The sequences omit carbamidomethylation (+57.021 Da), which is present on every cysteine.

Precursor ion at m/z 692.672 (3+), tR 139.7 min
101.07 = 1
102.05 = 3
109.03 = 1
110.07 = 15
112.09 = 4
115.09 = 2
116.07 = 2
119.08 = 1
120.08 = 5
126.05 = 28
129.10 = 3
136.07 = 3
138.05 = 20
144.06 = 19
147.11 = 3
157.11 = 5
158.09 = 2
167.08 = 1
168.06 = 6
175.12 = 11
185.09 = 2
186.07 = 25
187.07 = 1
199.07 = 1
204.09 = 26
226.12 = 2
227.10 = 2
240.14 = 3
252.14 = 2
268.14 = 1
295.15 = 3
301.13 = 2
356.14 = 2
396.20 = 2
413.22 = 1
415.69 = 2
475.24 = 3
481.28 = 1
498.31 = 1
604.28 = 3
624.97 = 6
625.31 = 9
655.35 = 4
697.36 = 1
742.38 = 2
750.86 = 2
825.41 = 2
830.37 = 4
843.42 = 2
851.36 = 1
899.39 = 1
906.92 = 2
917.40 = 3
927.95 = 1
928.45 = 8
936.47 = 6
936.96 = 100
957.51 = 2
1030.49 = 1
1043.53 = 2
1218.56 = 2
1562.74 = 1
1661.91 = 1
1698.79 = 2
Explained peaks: 101.07 Imm-Q, 102.05 Imm-E, 110.07 Imm-H, 112.09 Imm-R-NH3, 136.07 Imm-Y, 138.05 oxonium HexNAc fragment, 144.06 oxonium HexNAc fragment, 157.11 y1-H2O, 158.09 y1-NH3, 167.08 SP-H2O internal, 168.06 oxonium HexNAc-2H2O, 175.12 y1, 185.09 SP internal, 186.07 oxonium HexNAc-H2O, 204.09 oxonium HexNAc, 227.10 PE internal, 268.14 b2-NH3, 295.15 y2-NH3, 301.13 YH internal, 356.14 PEE internal, 396.20 b3-NH3, 413.22 b3, 415.69 y6^2, 475.24 y3, 604.28 y4, 624.97 Y0^3, 625.31 Y0^3 isotope, 655.35 b5, 742.38 b6, 825.41 b7-H2O, 830.37 y6, 843.42 b7, 899.39 y7-H2O, 917.40 y7, 936.96 Y0^2, 1030.49 y8, 1043.53 b9, 1218.56 y10, 1698.79 b14
Peptide call: RQQLESTISPEEYHR with O-linked sugar of composition HexNAc1 (+203.079 Da) (unlocalised), fairly high, 90%
Observed mass: 2074.994 Da

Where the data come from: The origin of the sample is Brugia malayi. The protease used was trypsin. Acquisition instrument: Q Exactive.